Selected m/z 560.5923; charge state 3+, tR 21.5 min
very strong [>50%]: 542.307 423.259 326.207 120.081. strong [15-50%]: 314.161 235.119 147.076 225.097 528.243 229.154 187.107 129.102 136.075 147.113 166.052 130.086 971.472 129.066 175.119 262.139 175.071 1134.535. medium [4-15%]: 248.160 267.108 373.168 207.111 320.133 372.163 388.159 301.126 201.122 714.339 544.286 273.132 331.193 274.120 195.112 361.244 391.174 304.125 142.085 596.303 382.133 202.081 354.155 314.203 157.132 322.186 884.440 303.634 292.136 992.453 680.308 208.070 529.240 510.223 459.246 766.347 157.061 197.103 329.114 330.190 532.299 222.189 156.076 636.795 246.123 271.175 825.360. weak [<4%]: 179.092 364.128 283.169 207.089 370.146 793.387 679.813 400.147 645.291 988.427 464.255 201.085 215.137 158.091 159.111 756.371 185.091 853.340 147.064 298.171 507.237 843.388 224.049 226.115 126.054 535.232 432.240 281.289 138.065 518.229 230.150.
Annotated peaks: 120.08 [imm(F)], 129.10 [y1-H2O], 130.09 [y1-NH3], 136.08 [imm(Y)], 147.08 [a2], 147.11 [y1], 157.06 [b2-H2O], 175.07 [b2], 262.14 [y2], 304.13 [b3-H2O], 354.16 [FSH-H2O internal], 370.15 [SHY-H2O internal], 372.16 [FSH internal], 373.17 [y3-H2O], 382.13 [HED internal], 388.16 [SHY internal], 391.17 [y3], 510.22 [y4-H2O], 528.24 [y4], 636.80 [b11-NH3++], 645.29 [b11++], 679.81 [y11++], 714.34 [y5], 853.34 [b8], 884.44 [y7], 971.47 [y8], 1134.54 [y9]
Rank 1: SSFSHYSGLK(cm)HEDK (0.75)
Neutral mass: 1678.755 Da

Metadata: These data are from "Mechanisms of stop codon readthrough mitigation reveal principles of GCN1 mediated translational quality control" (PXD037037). The study's record names Caenorhabditis elegans and Homo sapiens. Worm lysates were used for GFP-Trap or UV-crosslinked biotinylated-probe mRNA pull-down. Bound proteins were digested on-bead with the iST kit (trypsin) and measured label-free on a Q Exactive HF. Enzyme used for proteolysis: trypsin. Acquisition: HCD on Q Exactive HF.